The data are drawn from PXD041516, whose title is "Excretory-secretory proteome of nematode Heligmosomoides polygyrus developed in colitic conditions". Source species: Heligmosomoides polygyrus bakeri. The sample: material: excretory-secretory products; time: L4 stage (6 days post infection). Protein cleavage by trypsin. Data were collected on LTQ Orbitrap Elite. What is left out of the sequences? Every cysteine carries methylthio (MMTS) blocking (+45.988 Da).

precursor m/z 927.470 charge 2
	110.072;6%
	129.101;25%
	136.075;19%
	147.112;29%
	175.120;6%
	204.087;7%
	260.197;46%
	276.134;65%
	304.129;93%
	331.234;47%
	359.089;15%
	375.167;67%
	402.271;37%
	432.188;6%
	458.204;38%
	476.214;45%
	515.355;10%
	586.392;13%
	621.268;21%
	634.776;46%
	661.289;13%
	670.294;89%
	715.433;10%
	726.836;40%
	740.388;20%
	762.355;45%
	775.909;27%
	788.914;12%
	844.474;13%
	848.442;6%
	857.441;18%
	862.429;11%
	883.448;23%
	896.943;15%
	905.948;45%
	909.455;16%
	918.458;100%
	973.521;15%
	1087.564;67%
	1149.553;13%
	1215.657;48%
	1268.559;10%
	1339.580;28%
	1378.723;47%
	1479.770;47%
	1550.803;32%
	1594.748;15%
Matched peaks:
m/z 147.112: y1+ +K
m/z 260.197: y2+ +L
m/z 331.234: y3+ +A
m/z 402.271: y4+ +A
m/z 515.355: y5+ +L
m/z 586.392: y6+ +A
m/z 715.433: y7+ +E
m/z 844.474: y8+ +E
m/z 973.521: y9+ +E
m/z 1087.564: y10+ +N
m/z 1215.657: y11+ +K
m/z 1378.723: y12+ +Y
m/z 1479.770: y13+ +T
m/z 740.388: y13++
m/z 1550.803: y14+ +A
m/z 775.909: y14++
m/z 857.441: y15++ +Y
m/z 304.129: b2+ +[+26.0157]-NY
m/z 375.167: b3+ +A
m/z 476.214: b4+ +T
m/z 634.776: b10++
m/z 1339.580: b11+ +A
m/z 670.294: b11++
m/z 726.836: b12++ +L
m/z 762.355: b13++ +A
m/z 1594.748: b14+ +A
m/z 129.101: y1-H2O+
m/z 458.204: b4-H2O+
m/z 621.268: b5-H2O+
m/z 661.289: b11-H2O++
m/z 276.134: a2+
m/z 918.458: precursor-H2O++
m/z 136.075: imm Y
Sequence: [+26.0157]-NYATYKNEEEALAALK (0.85); or none of these (0.15)
Modifications: an acetaldehyde adduct on the N-terminus | Monoisotopic mass: 1852.9207 Da | Matched intensity: 87% | Backbone bonds with an ion: 15 of 15 | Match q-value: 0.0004 | Protein match: Fatty-acid and retinol-binding protein 1 (HPBE_LOCUS23575, A0A183GLK6) | Species: Heligmosomoides polygyrus | Measured neutral mass: 1852.925 Da | Order not shown by the fragments: none